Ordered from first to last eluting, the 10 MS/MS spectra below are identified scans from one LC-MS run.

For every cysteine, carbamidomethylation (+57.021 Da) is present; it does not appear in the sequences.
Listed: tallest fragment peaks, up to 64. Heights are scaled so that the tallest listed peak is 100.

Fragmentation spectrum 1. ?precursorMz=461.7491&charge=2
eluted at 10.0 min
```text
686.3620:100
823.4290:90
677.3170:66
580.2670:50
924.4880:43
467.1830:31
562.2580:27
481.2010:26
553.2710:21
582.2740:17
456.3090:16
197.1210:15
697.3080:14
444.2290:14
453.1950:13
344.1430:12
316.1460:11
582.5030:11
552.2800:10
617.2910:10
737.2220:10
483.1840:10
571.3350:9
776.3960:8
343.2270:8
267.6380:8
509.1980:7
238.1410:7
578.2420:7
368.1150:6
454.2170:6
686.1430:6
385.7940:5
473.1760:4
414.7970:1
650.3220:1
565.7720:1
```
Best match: VHDDIPVK
Probability correct: 0.99
Monoisotopic mass: 921.4920 Da; Precursor mass error: -9.0 ppm; From protein: VID27-domain-containing protein (PDIGIT_LOCUS8366, A0A9W4XW07); Residues: 516-523; Observed mass: 921.484 Da
Fragment assignments:
343.23 → y3
456.31 → y4
571.34 → y5
686.36 → y6
823.43 → y7
467.18 → b4
580.27 → b5
677.32 → b6
776.40 → b7
562.26 → b5-18
344.14 → internal DDI
368.12 → internal HDD
481.20 → internal HDDI

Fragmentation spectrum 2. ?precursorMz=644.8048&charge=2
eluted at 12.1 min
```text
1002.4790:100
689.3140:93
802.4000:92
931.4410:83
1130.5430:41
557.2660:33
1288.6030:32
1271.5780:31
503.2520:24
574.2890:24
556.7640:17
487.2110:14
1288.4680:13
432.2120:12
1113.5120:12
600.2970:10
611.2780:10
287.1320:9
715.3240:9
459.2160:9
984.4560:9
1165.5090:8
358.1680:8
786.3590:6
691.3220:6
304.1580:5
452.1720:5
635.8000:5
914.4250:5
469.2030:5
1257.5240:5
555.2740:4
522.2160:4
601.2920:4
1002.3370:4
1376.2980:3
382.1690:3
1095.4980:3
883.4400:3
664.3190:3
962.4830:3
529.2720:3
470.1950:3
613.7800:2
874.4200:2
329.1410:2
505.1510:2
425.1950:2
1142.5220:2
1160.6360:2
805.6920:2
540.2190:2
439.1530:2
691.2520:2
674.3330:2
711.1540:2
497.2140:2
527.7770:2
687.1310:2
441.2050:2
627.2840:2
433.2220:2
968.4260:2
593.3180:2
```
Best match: SAQAELDAAQER
Probability correct: 0.99
Monoisotopic mass: 1287.6055 Da; Precursor mass error: -8.1 ppm; From protein: Uncharacterized protein (PDIGIT_LOCUS4824, A0A9W4XNP3); Residues: 867-878; Observed mass: 1287.595 Da
Fragment assignments:
304.16 → y2
432.21 → y3
503.25 → y4
574.29 → y5
689.31 → y6
802.40 → y7
931.44 → y8
1002.48 → y9
1130.54 → y10
601.29 → y11^2
287.13 → b3
358.17 → b4
487.21 → b5
600.30 → b6
715.32 → b7
786.36 → b8
557.27 → y5-17
914.43 → y8-17
984.46 → y9-18
1113.51 → y10-17
556.76 → y10-18^2
469.20 → b5-18
968.43 → b10-17
459.22 → a5
635.80 → precursor-18^2
1288.60 → precursor
329.14 → internal QAE

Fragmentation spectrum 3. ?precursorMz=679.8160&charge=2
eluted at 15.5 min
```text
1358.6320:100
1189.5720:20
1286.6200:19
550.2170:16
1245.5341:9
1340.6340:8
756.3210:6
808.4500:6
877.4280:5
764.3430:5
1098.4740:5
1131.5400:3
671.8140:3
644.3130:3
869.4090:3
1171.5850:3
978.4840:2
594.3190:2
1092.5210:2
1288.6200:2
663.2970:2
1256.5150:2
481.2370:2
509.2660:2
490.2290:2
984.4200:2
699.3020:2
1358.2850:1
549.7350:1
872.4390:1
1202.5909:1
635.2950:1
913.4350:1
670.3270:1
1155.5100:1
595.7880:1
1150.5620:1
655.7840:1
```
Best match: LFNDLGHDENGK
Probability correct: 0.90
Monoisotopic mass: 1357.6262 Da; Precursor mass error: -6.5 ppm; From protein: Uncharacterized protein (PDIGIT_LOCUS14105, A0A9W4USZ3); Residues: 478-489; Observed mass: 1357.617 Da
Fragment assignments:
699.30 → y6
756.32 → y7
869.41 → y8
984.42 → y9
1098.47 → y10
549.74 → y10^2
1245.53 → y11
490.23 → b4
1155.51 → b10
1358.63 → precursor

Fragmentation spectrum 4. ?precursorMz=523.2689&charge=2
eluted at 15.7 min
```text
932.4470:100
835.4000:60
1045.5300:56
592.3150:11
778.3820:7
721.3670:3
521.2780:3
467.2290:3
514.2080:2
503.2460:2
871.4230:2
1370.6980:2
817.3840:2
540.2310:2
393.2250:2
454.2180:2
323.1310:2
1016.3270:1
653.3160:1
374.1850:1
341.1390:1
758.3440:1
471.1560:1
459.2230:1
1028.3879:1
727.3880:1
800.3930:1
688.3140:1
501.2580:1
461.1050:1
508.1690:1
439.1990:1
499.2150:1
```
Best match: LPGGEAQFAR
Probability correct: 0.99
Monoisotopic mass: 1044.5352 Da; Precursor mass error: -11.5 ppm; From protein: H/ACA ribonucleoprotein complex subunit CBF5 (PDIGIT_LOCUS6414, A0A9W4UBW5); Residues: 138-147; Observed mass: 1044.523 Da
Fragment assignments:
393.23 → y3
521.28 → y4
592.32 → y5
721.37 → y6
778.38 → y7
835.40 → y8
932.45 → y9
454.22 → b5
653.32 → b7
800.39 → b8
871.42 → b9
817.38 → y8-18
1045.53 → precursor

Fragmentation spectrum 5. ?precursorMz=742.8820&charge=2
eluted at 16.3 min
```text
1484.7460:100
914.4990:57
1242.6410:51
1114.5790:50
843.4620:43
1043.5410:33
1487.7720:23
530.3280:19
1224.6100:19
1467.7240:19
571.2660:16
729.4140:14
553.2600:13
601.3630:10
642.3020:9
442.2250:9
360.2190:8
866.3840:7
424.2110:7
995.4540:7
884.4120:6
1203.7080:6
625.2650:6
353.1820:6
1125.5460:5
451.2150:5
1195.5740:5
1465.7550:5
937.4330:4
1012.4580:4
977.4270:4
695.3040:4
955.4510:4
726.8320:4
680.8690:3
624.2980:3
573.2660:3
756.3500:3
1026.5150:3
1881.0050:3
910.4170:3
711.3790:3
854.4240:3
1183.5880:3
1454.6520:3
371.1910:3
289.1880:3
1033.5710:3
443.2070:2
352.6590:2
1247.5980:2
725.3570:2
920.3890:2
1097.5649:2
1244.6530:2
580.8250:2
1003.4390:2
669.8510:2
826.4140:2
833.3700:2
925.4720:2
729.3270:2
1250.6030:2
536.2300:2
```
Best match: ELQAEANQAGIAAAK
Probability correct: 0.99
Monoisotopic mass: 1483.7631 Da; Precursor mass error: -9.2 ppm; From protein: Myosin-2 (PDIGIT_LOCUS6387, A0A9W4XIM7); Residues: 985-999; Observed mass: 1483.749 Da
Fragment assignments:
289.19 → y3
360.22 → y4
530.33 → y6
601.36 → y7
729.41 → y8
843.46 → y9
914.50 → y10
1043.54 → y11
1114.58 → y12
1242.64 → y13
371.19 → b3
442.23 → b4
571.27 → b5
642.30 → b6
756.35 → b7
884.41 → b8
955.45 → b9
1012.46 → b10
1125.55 → b11
1026.52 → y11-17
1097.56 → y12-17
1224.61 → y13-18
669.85 → y14-17^2
353.18 → b3-18
424.21 → b4-18
553.26 → b5-18
624.30 → b6-18
866.38 → b8-18
937.43 → b9-18
995.45 → b10-17
1250.60 → b13-17

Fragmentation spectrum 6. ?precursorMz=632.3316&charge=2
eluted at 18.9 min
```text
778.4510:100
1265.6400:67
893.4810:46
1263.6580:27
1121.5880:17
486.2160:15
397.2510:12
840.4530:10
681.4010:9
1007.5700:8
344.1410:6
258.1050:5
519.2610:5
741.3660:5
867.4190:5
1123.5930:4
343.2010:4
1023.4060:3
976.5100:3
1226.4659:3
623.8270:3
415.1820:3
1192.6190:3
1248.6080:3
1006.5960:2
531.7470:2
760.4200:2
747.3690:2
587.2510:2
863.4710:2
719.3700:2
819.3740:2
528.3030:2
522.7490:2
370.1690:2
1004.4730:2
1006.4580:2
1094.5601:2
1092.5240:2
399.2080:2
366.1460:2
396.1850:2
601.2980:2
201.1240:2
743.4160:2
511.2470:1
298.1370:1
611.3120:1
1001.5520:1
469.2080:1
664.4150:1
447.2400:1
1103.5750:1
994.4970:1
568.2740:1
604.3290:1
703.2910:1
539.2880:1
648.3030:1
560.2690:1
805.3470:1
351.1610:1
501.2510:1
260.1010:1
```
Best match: AADLDPANVHIK
Probability correct: 0.99
Monoisotopic mass: 1262.6619 Da; Precursor mass error: -10.5 ppm; From protein: TPR-like protein (PDIGIT_LOCUS12772, A0A9W4UP95); Residues: 395-406; Observed mass: 1262.649 Da
Fragment assignments:
397.25 → y3
681.40 → y6
778.45 → y7
893.48 → y8
447.24 → y8^2
1121.59 → y10
1192.62 → y11
258.11 → b3
486.22 → b5
867.42 → b9
1004.47 → b10
1103.58 → y10-18
623.83 → precursor-17^2
1263.66 → precursor
344.14 → internal DLD
415.18 → internal ADLD
519.26 → internal PANVH

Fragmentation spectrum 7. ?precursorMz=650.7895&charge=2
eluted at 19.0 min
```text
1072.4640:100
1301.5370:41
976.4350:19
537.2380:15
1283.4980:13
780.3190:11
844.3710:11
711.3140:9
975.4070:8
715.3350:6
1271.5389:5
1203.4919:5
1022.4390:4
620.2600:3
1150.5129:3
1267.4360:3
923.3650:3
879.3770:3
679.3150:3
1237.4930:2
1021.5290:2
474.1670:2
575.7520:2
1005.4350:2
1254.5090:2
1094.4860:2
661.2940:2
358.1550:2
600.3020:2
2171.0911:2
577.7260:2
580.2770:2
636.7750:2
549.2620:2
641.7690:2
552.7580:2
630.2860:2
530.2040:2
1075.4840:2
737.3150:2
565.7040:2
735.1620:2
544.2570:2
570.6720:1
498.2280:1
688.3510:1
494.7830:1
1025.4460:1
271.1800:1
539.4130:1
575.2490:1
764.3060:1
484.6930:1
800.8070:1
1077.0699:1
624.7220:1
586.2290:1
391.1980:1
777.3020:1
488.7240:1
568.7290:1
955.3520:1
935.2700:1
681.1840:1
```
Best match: DIPMEDEQPAR
Probability correct: 0.99
Monoisotopic mass: 1299.5765 Da; Precursor mass error: -9.3 ppm; From protein: U4/U6.U5 small nuclear ribonucleoprotein 27kDa protein domain-containing protein (PDIGIT_LOCUS6812, A0A9W4UGA1); Residues: 138-148; Observed mass: 1299.564 Da
Fragment assignments:
600.30 → y5
715.34 → y6
844.37 → y7
975.41 → y8
1072.46 → y9

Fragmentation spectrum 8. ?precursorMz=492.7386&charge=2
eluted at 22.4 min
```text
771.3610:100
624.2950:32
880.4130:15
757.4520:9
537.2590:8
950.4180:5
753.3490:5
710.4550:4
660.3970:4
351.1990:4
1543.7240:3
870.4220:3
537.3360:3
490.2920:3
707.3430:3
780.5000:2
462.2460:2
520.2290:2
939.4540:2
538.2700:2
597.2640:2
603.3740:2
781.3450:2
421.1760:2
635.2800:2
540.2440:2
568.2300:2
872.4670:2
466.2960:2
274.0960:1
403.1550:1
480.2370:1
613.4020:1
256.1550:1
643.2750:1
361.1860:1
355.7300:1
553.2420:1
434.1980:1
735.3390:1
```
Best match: NVFSGEFGK
Probability correct: 0.99
Monoisotopic mass: 983.4712 Da; Precursor mass error: -8.7 ppm; From protein: NADH-ubiquinone oxidoreductase 78 kDa subunit, mitochondrial (PDIGIT_LOCUS3980, A0A9W4XGM6); Residues: 462-470; Observed mass: 983.463 Da
Fragment assignments:
351.20 → y3
480.24 → y4
537.26 → y5
624.30 → y6
771.36 → y7
870.42 → y8
361.19 → b3
781.35 → b7
520.23 → y5-17
753.35 → y7-18

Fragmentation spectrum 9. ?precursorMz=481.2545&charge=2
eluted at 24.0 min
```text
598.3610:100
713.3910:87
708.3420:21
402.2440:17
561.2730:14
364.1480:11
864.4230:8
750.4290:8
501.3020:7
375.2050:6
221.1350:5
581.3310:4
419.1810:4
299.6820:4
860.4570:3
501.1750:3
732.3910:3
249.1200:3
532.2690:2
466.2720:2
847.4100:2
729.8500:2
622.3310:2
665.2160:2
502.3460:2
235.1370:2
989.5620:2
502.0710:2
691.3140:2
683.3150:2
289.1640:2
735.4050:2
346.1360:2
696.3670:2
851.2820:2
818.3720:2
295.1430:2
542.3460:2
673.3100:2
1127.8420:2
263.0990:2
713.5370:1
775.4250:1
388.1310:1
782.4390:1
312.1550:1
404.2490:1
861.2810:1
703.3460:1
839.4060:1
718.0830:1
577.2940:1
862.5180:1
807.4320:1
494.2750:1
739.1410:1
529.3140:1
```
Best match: TFDPVLGGR
Probability correct: 0.99
Monoisotopic mass: 960.5029 Da; Precursor mass error: -8.8 ppm; From protein: Nucleoporin Nup54 alpha-helical domain-containing protein (PDIGIT_LOCUS4180, A0A9W4XGU2); Residues: 345-353; Observed mass: 960.494 Da
Fragment assignments:
289.16 → y3
402.24 → y4
501.30 → y5
598.36 → y6
299.68 → y6^2
713.39 → y7
860.46 → y8
249.12 → b2
364.15 → b3
581.33 → y6-17
696.37 → y7-17
346.14 → b3-18
263.10 → internal FD
312.16 → internal DPV

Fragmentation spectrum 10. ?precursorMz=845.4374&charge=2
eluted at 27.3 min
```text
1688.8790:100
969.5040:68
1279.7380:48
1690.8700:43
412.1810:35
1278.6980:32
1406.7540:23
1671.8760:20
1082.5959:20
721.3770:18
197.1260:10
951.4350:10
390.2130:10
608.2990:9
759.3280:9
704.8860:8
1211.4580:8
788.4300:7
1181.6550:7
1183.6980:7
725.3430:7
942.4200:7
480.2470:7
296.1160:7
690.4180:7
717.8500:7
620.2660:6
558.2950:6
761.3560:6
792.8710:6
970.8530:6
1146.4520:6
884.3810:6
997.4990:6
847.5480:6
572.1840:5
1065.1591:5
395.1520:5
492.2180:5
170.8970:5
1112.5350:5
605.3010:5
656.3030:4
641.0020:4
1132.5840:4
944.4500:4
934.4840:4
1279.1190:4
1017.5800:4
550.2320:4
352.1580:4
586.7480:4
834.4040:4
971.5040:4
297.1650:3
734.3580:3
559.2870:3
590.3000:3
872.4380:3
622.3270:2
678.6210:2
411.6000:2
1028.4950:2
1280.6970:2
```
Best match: DPAQPVLPTVNPNAEK
Probability correct: 0.90
Monoisotopic mass: 1688.8733 Da; Precursor mass error: -7.7 ppm; From protein: Sugar phosphate transporter domain-containing protein (PDIGIT_LOCUS7643, A0A9W4XVI5); Residues: 15-30; Observed mass: 1688.860 Da
Fragment assignments:
558.30 → y5
872.44 → y8
969.50 → y9
1082.60 → y10
1181.66 → y11
1278.70 → y12
1406.75 → y13
412.18 → b4
608.30 → b6
721.38 → b7
1132.58 → b11
395.15 → b4-17
492.22 → b5-17
590.30 → b6-18

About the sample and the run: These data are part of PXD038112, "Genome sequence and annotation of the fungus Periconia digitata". Sampled organism(s): Periconia digitata. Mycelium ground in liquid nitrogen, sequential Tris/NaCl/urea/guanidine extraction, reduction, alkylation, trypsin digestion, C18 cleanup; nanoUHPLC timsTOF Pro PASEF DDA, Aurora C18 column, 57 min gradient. Sample conditions: strain: Y3 (CNCM I-4278); material: mycelium. The proteins had been digested by trypsin. Instrument: timsTOF Pro.